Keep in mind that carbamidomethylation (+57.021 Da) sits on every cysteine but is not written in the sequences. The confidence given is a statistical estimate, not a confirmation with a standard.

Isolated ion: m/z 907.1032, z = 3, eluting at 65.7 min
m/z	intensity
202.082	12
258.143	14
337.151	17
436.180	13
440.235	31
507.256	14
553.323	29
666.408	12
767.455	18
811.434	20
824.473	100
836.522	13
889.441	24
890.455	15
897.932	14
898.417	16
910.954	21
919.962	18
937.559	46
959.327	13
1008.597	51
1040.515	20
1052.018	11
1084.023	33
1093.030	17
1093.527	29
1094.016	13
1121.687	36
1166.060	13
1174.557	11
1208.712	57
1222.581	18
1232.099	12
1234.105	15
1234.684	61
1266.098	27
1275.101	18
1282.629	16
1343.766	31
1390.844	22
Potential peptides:
  AVSGGYSCVTM[Oxidation]GGDH[Oxidation]SLAIGTIIGHAR 70%
What each peak is:
202.082	12	internal-SGG
258.143	14	b(3)
337.151	17	unknown
436.180	13	unknown
440.235	31	y(4)
507.256	14	unknown
553.323	29	y(5)
666.408	12	y(6)
767.455	18	y(7)
811.434	20	unknown
824.473	100	y(8)
836.522	13	unknown
889.441	24	unknown
890.455	15	unknown
897.932	14	unknown
898.417	16	unknown
910.954	21	y(18)-H2O^2+
919.962	18	y(18)^2+
937.559	46	y(9)
959.327	13	unknown
1008.597	51	y(10)
1040.515	20	y(20)-H2O^2+
1052.018	11	unknown
1084.023	33	y(21)-H2O^2+
1093.030	17	y(21)^2+
1093.527	29	y(21)^2+ isotope
1094.016	13	unknown
1121.687	36	y(11)
1166.060	13	y(22)-NH3^2+
1174.557	11	y(22)^2+
1208.712	57	y(12)
1222.581	18	y(24)-H2O^2+
1232.099	12	unknown
1234.105	15	unknown
1234.684	61	unknown
1266.098	27	y(25)-H2O^2+
1275.101	18	y(25)^2+
1282.629	16	unknown
1343.766	31	y(13)-H2O
1390.844	22	unknown

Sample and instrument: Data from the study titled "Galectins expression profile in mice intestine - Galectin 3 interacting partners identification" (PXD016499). Species: Mus musculus. Cleavage enzyme: trypsin. Fragmentation was done with HCD.